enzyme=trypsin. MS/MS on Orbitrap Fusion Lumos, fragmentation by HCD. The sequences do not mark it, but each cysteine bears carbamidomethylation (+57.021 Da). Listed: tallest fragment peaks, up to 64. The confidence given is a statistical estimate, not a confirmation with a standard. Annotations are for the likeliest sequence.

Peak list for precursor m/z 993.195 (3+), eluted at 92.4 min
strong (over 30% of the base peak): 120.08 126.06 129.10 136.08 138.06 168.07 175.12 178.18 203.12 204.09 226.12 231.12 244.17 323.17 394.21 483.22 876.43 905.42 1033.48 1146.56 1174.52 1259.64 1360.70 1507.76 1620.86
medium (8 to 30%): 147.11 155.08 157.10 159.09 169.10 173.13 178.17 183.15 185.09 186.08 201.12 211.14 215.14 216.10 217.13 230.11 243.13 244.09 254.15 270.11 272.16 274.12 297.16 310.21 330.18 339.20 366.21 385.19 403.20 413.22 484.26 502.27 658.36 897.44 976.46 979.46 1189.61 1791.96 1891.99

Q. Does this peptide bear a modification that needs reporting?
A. No, none to report.

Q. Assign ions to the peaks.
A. 120.08 imm(F) | 129.10 y1-H2O | 147.11 y1 | 203.12 a2 | 231.12 b2 | 244.09 internal GGE | 254.15 internal VTA-H2O | 272.16 internal VTA | 330.18 b3 | 413.22 b4-H2O | 484.26 b5-H2O | 502.27 b5 | 658.36 b7 | 905.42 y8 | 976.46 y9 | 1033.48 y10 | 1146.56 y11 | 1259.64 y12 | 1360.70 y13 | 1507.76 y14 | 1620.86 y15 | 1891.99 y18

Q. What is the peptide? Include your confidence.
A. MVVTAVGVNSQTGIIFTLLGAGGEEEEKK, 99%

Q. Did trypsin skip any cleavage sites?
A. 1 in total, after K28.